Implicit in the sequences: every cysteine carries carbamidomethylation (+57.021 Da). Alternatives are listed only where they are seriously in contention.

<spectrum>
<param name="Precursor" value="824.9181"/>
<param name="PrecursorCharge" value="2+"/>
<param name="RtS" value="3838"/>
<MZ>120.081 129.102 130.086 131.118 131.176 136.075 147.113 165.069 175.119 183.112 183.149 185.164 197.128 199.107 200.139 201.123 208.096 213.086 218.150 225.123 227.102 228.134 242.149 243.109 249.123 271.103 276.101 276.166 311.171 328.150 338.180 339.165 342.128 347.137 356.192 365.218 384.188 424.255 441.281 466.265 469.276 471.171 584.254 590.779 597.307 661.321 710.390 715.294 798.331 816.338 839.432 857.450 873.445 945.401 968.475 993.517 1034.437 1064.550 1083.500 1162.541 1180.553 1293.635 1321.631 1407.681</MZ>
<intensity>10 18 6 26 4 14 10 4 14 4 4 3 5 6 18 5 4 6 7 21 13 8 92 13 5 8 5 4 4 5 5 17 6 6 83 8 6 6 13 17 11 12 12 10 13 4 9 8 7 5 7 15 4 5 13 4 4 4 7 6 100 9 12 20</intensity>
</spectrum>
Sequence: LQNLPDEELMTFAK (confidence 99%)
Molecular formula: C73H117N17O24S | Monoisotopic mass: 1647.8178 Da | Precursor mass error: +2.3 ppm | Residues whose order the peaks leave open: L1-Q2
Annotated peaks:
120.08	immonium F
129.10	y1-H2O
130.09	y1-NH3
147.11	y1
200.14	y2-H2O
201.12	y2-NH3
213.09	int. PD
218.15	y2
225.12	b2-NH3
228.13	int. NL
242.15	b2
243.11	int. QN
249.12	int. TF
338.18	b3-H2O
339.17	b3-NH3
342.13	int. PDE
356.19	b3
365.22	y3
441.28	a4
466.27	y4
469.28	b4
471.17	int. PDEE
584.25	int. PDEEL
590.78	y10^2
597.31	y5
710.39	y6
715.29	int. PDEELM
839.43	y7
968.48	y8
1083.50	y9
1162.54	y10-H2O
1180.55	y10
1293.64	y11
1407.68	y12

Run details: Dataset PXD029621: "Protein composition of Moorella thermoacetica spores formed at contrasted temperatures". The specimen is from Moorella thermoacetica ATCC 39073. Sample details: strain: ATCC 39073; material: spores; treatment: sporulation at 55 °C; medium: meat liver agar; extract: total spore protein extract. The protease used was trypsin. Tandem mass spectra were obtained on Exactive Plus by means of HCD fragmentation.